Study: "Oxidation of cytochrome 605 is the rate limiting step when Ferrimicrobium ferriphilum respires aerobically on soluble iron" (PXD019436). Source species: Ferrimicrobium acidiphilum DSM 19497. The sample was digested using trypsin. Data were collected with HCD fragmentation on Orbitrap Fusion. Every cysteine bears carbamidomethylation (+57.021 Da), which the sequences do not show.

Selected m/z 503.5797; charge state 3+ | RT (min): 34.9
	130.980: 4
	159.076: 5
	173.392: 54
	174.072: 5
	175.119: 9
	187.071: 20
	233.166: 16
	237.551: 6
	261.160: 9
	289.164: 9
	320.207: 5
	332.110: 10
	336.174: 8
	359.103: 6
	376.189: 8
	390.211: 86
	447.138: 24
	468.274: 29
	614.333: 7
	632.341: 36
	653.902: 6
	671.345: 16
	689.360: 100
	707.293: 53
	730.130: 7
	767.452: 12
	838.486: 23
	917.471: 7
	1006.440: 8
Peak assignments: 159.076 is GE-28 internal | 175.119 is y1 | 187.071 is GE internal | 233.166 is a2 | 261.160 is b2 | 289.164 is y2 | 332.110 is DSE internal | 336.174 is y6-18^2 | 376.189 is b3 | 390.211 is y3 | 447.138 is DSED internal | 614.333 is y5-18 | 632.341 is y5 | 671.345 is y6-18 | 689.360 is y6 | 707.293 is b6 | 917.471 is y8 | 1006.440 is b9
Best hit: LFDSEDLGELTNR
Probability: 99%
Competing matches: n/a
Modified residues: none
Theoretical neutral mass: 1507.7155 Da
Precursor error: +1.2 ppm
Bonds covered: 10 of 12
Source protein: NAD-specific glutamate dehydrogenase (gdhB, A0A0D8FYP6)
Neutral mass: 1507.717 Da
Order not fixed by the main ion series: L1-F2, S4-E5